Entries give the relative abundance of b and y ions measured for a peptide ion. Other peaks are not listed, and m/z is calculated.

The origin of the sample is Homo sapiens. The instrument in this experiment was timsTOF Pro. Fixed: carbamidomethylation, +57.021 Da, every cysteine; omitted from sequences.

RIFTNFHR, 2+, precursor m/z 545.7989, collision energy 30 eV
{417.261, 791} (b3)
{459.246, 477} (y3)
{573.289, 291} (y4)
{632.352, 674} (b5)
{674.337, 360} (y5)
{779.420, 395} (b6)
{821.405, 1000} (y6)
{916.479, 570} (b7)
{934.489, 256} (y7)

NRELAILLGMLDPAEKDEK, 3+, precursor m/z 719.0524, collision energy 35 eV
{276.155, 256} (y2)
{391.182, 722} (y3)
{400.194, 361} (b3)
{405.745, 669} (b7++)
{408.709, 1000} (y7++)
{462.287, 406} (b8++)
{466.222, 384} (y8++)
{490.798, 646} (b9++)
{513.278, 323} (b4)
{519.277, 361} (y4)
{522.764, 481} (y9++)
{556.318, 857} (b10++)
{584.315, 819} (b5)
{588.284, 376} (y10++)
{616.795, 346} (y11++)
{648.320, 150} (y5)
{673.337, 316} (y12++)
{697.399, 955} (b6)
{719.357, 293} (y6)
{729.879, 346} (y13++)
{754.419, 83} (b14++)
{810.483, 744} (b7)
{816.410, 729} (y7)
{882.987, 83} (b16++)
{923.567, 180} (b8)
{931.437, 444} (y8)
{940.501, 466} (b17++)
{980.589, 542} (b9)
{1005.022, 165} (b18++)
{1044.521, 346} (y9)
{1111.629, 90} (b10)
{1175.561, 466} (y10)
{1232.583, 398} (y11)
{1339.740, 428} (b12)
{1345.667, 278} (y12)

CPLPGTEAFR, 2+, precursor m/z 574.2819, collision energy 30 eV
{371.175, 457} (b3)
{393.224, 505} (y3)
{522.267, 190} (y4)
{623.315, 371} (y5)
{680.336, 248} (y6)
{777.389, 1000} (y7)
{890.473, 190} (y8)
{973.445, 86} (b9)
{987.526, 114} (y9)

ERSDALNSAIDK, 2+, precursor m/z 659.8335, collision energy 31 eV
{262.140, 759} (y2)
{373.183, 621} (b3)
{446.261, 448} (y4)
{488.210, 1000} (b4)
{647.336, 155} (y6)
{672.331, 379} (b6)
{786.374, 224} (b7)
{831.457, 569} (y8)
{873.406, 655} (b8)
{944.443, 793} (b9)
{946.484, 310} (y9)
{1057.527, 793} (b10)
{1172.554, 190} (b11)

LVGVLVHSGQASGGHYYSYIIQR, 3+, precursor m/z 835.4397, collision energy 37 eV
{369.250, 203} (b4)
{416.262, 283} (y3)
{482.334, 389} (b5)
{581.402, 89} (b6)
{650.328, 239} (y10++)
{692.409, 89} (y5)
{779.441, 89} (y6)
{893.929, 699} (y16++)
{942.504, 212} (y7)
{962.458, 212} (y17++)
{988.487, 292} (b19++)
{1105.568, 177} (y8)
{1146.580, 1000} (y21++)

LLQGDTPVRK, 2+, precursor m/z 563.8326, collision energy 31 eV
{227.175, 411} (b2)
{303.214, 404} (y2)
{355.234, 369} (b3)
{499.335, 752} (y4)
{527.282, 305} (b5)
{600.383, 837} (y5)
{628.330, 241} (b6)
{715.410, 503} (y6)
{725.383, 326} (b7)
{772.431, 1000} (y7)
{900.490, 575} (y8)
{1013.574, 149} (y9)

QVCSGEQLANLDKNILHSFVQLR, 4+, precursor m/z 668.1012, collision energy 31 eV
{228.134, 256} (b2)
{443.748, 860} (y7++)
{661.261, 488} (b6)
{749.430, 267} (y6)
{884.497, 1000} (y15++)
{886.489, 698} (y7)
{999.573, 430} (y8)
{1112.657, 105} (y9)
{1469.822, 465} (y12)

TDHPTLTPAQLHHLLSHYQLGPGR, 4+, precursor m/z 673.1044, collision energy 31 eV
{354.141, 431} (b3)
{383.690, 278} (b7++)
{386.215, 917} (y4)
{464.243, 514} (y8++)
{499.299, 653} (y5)
{531.764, 278} (b10++)
{552.241, 528} (b5)
{564.301, 528} (y10++)
{588.306, 569} (b11++)
{620.844, 556} (y11++)
{627.357, 903} (y6)
{665.325, 292} (b6)
{689.373, 889} (y12++)
{757.902, 694} (y13++)
{766.373, 1000} (b7)
{790.421, 958} (y7)
{913.992, 903} (y16++)
{927.480, 514} (y8)
{962.519, 764} (y17++)
{1013.042, 722} (y18++)
{1014.512, 486} (y9)
{1062.521, 167} (b10)
{1069.584, 722} (y19++)
{1120.108, 875} (y20++)
{1127.596, 542} (y10)
{1175.605, 486} (b11)
{1240.680, 333} (y11)
{1377.739, 153} (y12)

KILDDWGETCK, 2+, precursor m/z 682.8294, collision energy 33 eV
{242.186, 452} (b2)
{307.143, 756} (y2)
{355.270, 356} (b3)
{408.191, 330} (y3)
{470.297, 296} (b4)
{537.234, 409} (y4)
{585.324, 191} (b5)
{594.255, 87} (y5)
{780.334, 304} (y6)
{828.425, 391} (b7)
{895.361, 374} (y7)
{957.468, 78} (b8)
{1010.388, 548} (y8)
{1123.472, 1000} (y9)
{1218.546, 209} (b10)
{1236.557, 78} (y10)

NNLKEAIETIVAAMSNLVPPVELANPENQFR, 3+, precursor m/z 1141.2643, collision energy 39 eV
{470.272, 1000} (b4)
{507.267, 487} (b9++)
{564.289, 359} (y4)
{648.862, 141} (b12++)
{693.331, 269} (y5)
{749.900, 961} (b14++)
{755.886, 820} (y13++)
{790.384, 295} (y6)
{793.416, 141} (b15++)
{805.420, 487} (y14++)
{904.427, 269} (y7)
{906.980, 295} (b17++)
{912.479, 115} (b8)
{956.514, 628} (b18++)
{975.464, 680} (y8)
{1005.040, 692} (b19++)
{1063.539, 718} (y19++)
{1148.591, 705} (y21++)
{1205.133, 782} (y22++)
{1217.591, 141} (y10)
{1259.683, 872} (b24++)
{1296.716, 500} (b12)
{1316.704, 474} (b25++)
{1367.753, 500} (b13)
{1376.721, 115} (y25++)
{1413.712, 615} (y12)
{1498.793, 269} (b14)
{1510.765, 705} (y13)
{1550.803, 269} (b29++)
{1609.833, 692} (y14)

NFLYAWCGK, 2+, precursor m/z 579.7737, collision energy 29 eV
{262.119, 558} (b2)
{364.165, 433} (y3)
{375.203, 702} (b3)
{538.266, 183} (b4)
{550.244, 558} (y4)
{621.281, 567} (y5)
{784.345, 1000} (y6)
{897.429, 654} (y7)